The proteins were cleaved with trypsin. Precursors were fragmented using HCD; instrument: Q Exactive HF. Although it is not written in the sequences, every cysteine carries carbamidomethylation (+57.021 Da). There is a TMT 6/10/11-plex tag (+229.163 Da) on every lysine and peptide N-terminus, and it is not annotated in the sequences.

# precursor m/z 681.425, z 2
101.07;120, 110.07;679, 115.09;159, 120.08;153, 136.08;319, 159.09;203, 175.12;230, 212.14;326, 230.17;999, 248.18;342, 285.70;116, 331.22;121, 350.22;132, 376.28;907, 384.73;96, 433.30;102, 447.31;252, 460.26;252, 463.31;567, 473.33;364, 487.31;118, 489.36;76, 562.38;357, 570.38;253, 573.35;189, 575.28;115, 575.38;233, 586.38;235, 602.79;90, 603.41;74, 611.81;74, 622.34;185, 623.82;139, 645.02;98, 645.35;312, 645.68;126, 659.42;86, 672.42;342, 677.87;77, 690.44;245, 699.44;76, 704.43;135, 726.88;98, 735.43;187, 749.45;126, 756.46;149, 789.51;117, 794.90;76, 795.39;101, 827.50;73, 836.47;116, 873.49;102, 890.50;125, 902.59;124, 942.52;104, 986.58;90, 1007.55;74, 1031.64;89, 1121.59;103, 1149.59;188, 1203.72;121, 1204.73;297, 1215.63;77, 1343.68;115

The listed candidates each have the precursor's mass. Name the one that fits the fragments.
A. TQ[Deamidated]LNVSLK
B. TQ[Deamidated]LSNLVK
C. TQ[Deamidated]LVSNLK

TQ[Deamidated]LVSNLK, labeled C. Matched b and y fragment ions: 10 for A, 8 for B and 13 for C.

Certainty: 99%
Interpreted peaks: whole tag = 230.17 | b1 = 331.22 | y1 = 376.28 | b2 = 460.26 | y2 = 489.36 | b3 = 573.35 | y3-NH3 = 586.38 | y3 = 603.41 | b4 = 672.42 | y4 = 690.44 | y5 = 789.51 | b6 = 873.49 | y6 = 902.59 | b7 = 986.58 | y7 = 1031.64